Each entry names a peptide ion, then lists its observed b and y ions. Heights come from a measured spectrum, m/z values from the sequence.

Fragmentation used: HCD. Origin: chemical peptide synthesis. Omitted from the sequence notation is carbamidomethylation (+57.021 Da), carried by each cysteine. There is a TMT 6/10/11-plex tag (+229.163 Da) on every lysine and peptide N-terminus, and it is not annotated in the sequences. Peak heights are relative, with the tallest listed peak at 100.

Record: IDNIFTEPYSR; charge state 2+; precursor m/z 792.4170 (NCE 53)
  m/z: 175.119; Int: 62 = y1+
  m/z: 262.151; Int: 15 = y2+
  m/z: 343.254; Int: 32 = b1+
  m/z: 425.214; Int: 4 = y3+
  m/z: 458.281; Int: 100 = b2+
  m/z: 522.267; Int: 28 = y4+
  m/z: 572.324; Int: 82 = b3+
  m/z: 651.310; Int: 1 = y5+
  m/z: 685.408; Int: 20 = b4+
  m/z: 832.477; Int: 4 = b5+

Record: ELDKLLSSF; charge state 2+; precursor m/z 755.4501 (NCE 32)
  m/z: 166.086; Int: 4 = y1+
  m/z: 253.118; Int: 3 = y2+
  m/z: 340.150; Int: 1 = y3+
  m/z: 359.213; Int: 18 = b1+
  m/z: 472.297; Int: 8 = b2+
  m/z: 472.794; Int: 15 = b4++
  m/z: 529.337; Int: 42 = b5++
  m/z: 585.879; Int: 100 = b6++
  m/z: 587.324; Int: 55 = b3+
  m/z: 629.395; Int: 69 = b7++
  m/z: 672.911; Int: 47 = b8++
  m/z: 923.576; Int: 52 = y6+
  m/z: 944.582; Int: 3 = b4+
  m/z: 1038.603; Int: 12 = y7+
  m/z: 1057.666; Int: 5 = b5+
  m/z: 1151.687; Int: 21 = y8+
  m/z: 1170.750; Int: 4 = b6+

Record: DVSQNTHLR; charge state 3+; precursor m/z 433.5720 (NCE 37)
  m/z: 175.119; Int: 100 = y1+
  m/z: 213.135; Int: 21 = y3++
  m/z: 263.658; Int: 6 = y4++
  m/z: 288.203; Int: 49 = y2+
  m/z: 345.197; Int: 99 = b1+
  m/z: 425.262; Int: 49 = y3+
  m/z: 428.225; Int: 7 = y7++
  m/z: 444.266; Int: 84 = b2+
  m/z: 526.310; Int: 43 = y4+
  m/z: 531.298; Int: 68 = b3+
  m/z: 640.353; Int: 31 = y5+
  m/z: 659.356; Int: 33 = b4+
  m/z: 768.411; Int: 6 = y6+
  m/z: 773.399; Int: 13 = b5+
  m/z: 855.443; Int: 5 = y7+

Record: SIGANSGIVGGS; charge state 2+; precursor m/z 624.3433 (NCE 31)
  m/z: 106.050; Int: 4 = y1+
  m/z: 163.071; Int: 8 = y2+
  m/z: 220.093; Int: 7 = y3+
  m/z: 317.202; Int: 2 = b1+
  m/z: 319.161; Int: 17 = y4+
  m/z: 430.286; Int: 5 = b2+
  m/z: 487.308; Int: 3 = b3+
  m/z: 558.345; Int: 10 = b4+
  m/z: 672.388; Int: 10 = b5+
  m/z: 759.420; Int: 8 = b6+
  m/z: 816.441; Int: 100 = b7+
  m/z: 929.525; Int: 69 = b8+
  m/z: 1028.594; Int: 14 = b9+
  m/z: 1085.615; Int: 3 = b10+

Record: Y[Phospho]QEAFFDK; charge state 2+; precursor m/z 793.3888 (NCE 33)
  m/z: 376.276; Int: 100 = y1+
  m/z: 473.200; Int: 23 = b1+
  m/z: 491.303; Int: 17 = y2+
  m/z: 601.258; Int: 14 = b2+
  m/z: 638.371; Int: 19 = y3+
  m/z: 730.301; Int: 24 = b3+
  m/z: 785.440; Int: 18 = y4+
  m/z: 801.338; Int: 20 = b4+
  m/z: 856.477; Int: 19 = y5+
  m/z: 948.407; Int: 15 = b5+
  m/z: 985.519; Int: 8 = y6+
  m/z: 1095.475; Int: 9 = b6+
  m/z: 1113.578; Int: 9 = y7+
  m/z: 1210.502; Int: 40 = b7+

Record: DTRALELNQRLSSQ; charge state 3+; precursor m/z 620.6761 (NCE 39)
  m/z: 147.076; Int: 41 = y1+
  m/z: 234.108; Int: 28 = y2+
  m/z: 301.677; Int: 30 = b3++
  m/z: 321.140; Int: 3 = y3+
  m/z: 337.195; Int: 9 = b4++
  m/z: 345.197; Int: 100 = b1+
  m/z: 393.737; Int: 12 = b5++
  m/z: 446.245; Int: 11 = b2+
  m/z: 458.258; Int: 47 = b6++
  m/z: 514.801; Int: 17 = b7++
  m/z: 571.822; Int: 36 = b8++
  m/z: 590.326; Int: 9 = y5+
  m/z: 602.346; Int: 2 = b3+
  m/z: 635.851; Int: 21 = b9++
  m/z: 707.892; Int: 2 = y12++
  m/z: 718.384; Int: 9 = y6+
  m/z: 758.416; Int: 58 = y13++
  m/z: 770.444; Int: 8 = b11++
  m/z: 832.427; Int: 20 = y7+
  m/z: 915.510; Int: 4 = b6+
  m/z: 945.511; Int: 19 = y8+
  m/z: 1074.554; Int: 11 = y9+
  m/z: 1142.637; Int: 2 = b8+
  m/z: 1187.638; Int: 6 = y10+
  m/z: 1258.675; Int: 6 = y11+
  m/z: 1270.695; Int: 2 = b9+

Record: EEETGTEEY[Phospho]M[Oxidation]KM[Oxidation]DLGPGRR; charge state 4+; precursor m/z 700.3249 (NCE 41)
  m/z: 166.114; Int: 1 = y2++
  m/z: 175.119; Int: 25 = y1+
  m/z: 243.151; Int: 14 = y4++
  m/z: 271.662; Int: 22 = y5++
  m/z: 328.204; Int: 100 = y6++
  m/z: 331.220; Int: 6 = y2+
  m/z: 359.213; Int: 11 = b1+
  m/z: 385.717; Int: 4 = y7++
  m/z: 485.294; Int: 6 = y4+
  m/z: 488.255; Int: 25 = b2+
  m/z: 542.316; Int: 9 = y5+
  m/z: 617.298; Int: 32 = b3+
  m/z: 655.400; Int: 10 = y6+
  m/z: 718.346; Int: 12 = b4+
  m/z: 775.367; Int: 20 = b5+
  m/z: 876.415; Int: 10 = b6+
  m/z: 1005.457; Int: 10 = b7+
  m/z: 1134.500; Int: 7 = b8+

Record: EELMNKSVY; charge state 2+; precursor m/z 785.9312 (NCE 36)
  m/z: 182.081; Int: 3 = y1+
  m/z: 359.213; Int: 48 = b1+
  m/z: 488.255; Int: 97 = b2+
  m/z: 601.339; Int: 67 = b3+
  m/z: 602.344; Int: 61 = b6++
  m/z: 645.860; Int: 100 = b7++
  m/z: 695.394; Int: 52 = b8++
  m/z: 725.440; Int: 36 = y4+
  m/z: 732.380; Int: 55 = b4+
  m/z: 839.482; Int: 36 = y5+
  m/z: 846.423; Int: 45 = b5+
  m/z: 970.523; Int: 39 = y6+
  m/z: 1083.607; Int: 30 = y7+
  m/z: 1212.650; Int: 33 = y8+

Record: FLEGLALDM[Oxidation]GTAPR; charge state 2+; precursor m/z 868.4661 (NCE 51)
  m/z: 175.119; Int: 39 = y1+
  m/z: 272.172; Int: 34 = y2+
  m/z: 343.209; Int: 43 = y3+
  m/z: 377.239; Int: 100 = b1+
  m/z: 444.257; Int: 6 = y4+
  m/z: 490.323; Int: 37 = b2+
  m/z: 501.278; Int: 22 = y5+
  m/z: 619.365; Int: 39 = b3+
  m/z: 676.387; Int: 70 = b4+
  m/z: 789.471; Int: 30 = b5+
  m/z: 860.508; Int: 17 = b6+
  m/z: 973.592; Int: 1 = b7+
  m/z: 1088.619; Int: 2 = b8+

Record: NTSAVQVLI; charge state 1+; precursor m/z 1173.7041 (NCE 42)
  m/z: 344.213; Int: 51 = b1+
  m/z: 445.261; Int: 41 = b2+
  m/z: 532.293; Int: 93 = b3+
  m/z: 603.330; Int: 100 = b4+
  m/z: 702.398; Int: 44 = b5+
  m/z: 830.457; Int: 25 = b6+

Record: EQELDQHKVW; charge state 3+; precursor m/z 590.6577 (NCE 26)
  m/z: 399.745; Int: 14 = y4++
  m/z: 463.774; Int: 29 = y5++
  m/z: 555.275; Int: 29 = b7++
  m/z: 616.314; Int: 29 = b3+
  m/z: 661.423; Int: 29 = y3+
  m/z: 729.398; Int: 14 = b4+
  m/z: 798.482; Int: 14 = y4+
  m/z: 844.425; Int: 100 = b5+
  m/z: 972.484; Int: 43 = b6+